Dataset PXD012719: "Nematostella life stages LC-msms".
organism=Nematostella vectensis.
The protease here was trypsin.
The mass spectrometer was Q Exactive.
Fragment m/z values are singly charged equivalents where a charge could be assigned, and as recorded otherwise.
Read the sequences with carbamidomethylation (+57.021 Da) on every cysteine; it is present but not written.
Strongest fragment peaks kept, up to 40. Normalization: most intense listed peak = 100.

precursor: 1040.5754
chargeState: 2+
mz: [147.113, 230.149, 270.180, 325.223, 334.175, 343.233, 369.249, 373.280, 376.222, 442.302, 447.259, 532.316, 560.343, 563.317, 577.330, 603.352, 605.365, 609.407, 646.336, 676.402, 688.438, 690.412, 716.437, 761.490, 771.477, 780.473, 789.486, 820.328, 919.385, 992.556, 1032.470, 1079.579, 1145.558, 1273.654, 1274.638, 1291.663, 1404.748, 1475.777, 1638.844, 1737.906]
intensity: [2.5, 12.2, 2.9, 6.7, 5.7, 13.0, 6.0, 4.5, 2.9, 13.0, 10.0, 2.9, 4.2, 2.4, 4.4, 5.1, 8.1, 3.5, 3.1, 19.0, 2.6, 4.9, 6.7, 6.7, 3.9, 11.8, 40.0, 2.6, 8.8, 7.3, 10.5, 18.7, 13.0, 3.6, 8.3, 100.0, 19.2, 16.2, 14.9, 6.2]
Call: TKIVYALPDSPDGNHVLLK
Confidence: 0.99
Theoretical neutral mass: 2079.1364 Da
Error: -0.1 ppm
Backbone bonds with an ion: 12 of 18
Species: Nematostella vectensis
Peak assignments:
- y1, 147.113
- b2, 230.149
- b3-H2O, 325.223
- internal VYA, 334.175
- b3, 343.233
- y3, 373.280
- internal IVY, 376.222
- b4, 442.302
- internal IVYA, 447.259
- b5, 605.365
- y5, 609.407
- y12 2+, 646.336
- b6, 676.402
- a7, 761.490
- b7-H2O, 771.477
- y7, 780.473
- b7, 789.486
- y9, 992.556
- y10, 1079.579
- y12-H2O, 1273.654
- y12-NH3, 1274.638
- y12, 1291.663
- y13, 1404.748
- y14, 1475.777
- y15, 1638.844
- y16, 1737.906